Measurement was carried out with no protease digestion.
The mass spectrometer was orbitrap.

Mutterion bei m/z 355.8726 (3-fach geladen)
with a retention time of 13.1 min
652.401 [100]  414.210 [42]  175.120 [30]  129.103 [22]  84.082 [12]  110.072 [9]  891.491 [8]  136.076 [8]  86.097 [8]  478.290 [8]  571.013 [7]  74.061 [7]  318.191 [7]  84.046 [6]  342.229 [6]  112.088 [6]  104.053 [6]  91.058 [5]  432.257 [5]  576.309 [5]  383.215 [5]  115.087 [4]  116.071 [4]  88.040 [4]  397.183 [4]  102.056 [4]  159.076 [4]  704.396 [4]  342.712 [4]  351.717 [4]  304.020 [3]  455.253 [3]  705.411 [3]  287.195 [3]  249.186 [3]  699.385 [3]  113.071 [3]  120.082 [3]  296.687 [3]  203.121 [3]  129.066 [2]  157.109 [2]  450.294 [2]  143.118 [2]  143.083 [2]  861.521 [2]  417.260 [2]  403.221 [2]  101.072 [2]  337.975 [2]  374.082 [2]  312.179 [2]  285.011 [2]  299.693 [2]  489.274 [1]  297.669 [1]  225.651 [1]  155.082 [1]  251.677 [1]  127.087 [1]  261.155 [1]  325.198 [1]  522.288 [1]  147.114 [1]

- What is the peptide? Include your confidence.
  RAADLRAHR
Certainty: almost certain, 98%

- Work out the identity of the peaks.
    175.120 y1 +R
  312.179 y2 +H
  383.215 y3 +A
  652.401 y5 +LR
  455.253 y8^2+ +AAD
  414.210 b4
  891.491 b8
  157.109 y1-H2O
  522.288 y4-NH3
  318.191 y5-NH3^2+
  397.183 b4-NH3
  115.087 int. AA-CO
  143.083 int. AA
  478.290 int. LRAH
  86.097 imm(L/I)
  88.040 imm(D)
  110.072 imm(H)
  112.088 imm(R-NH3)

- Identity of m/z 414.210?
  The ion b4 accounts for m/z 414.210: the first 4 residues (RAAD), charge 1+.

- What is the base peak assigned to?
  At m/z 652.401: y5, corresponding to the last 5 residues (LRAHR), charge 1+.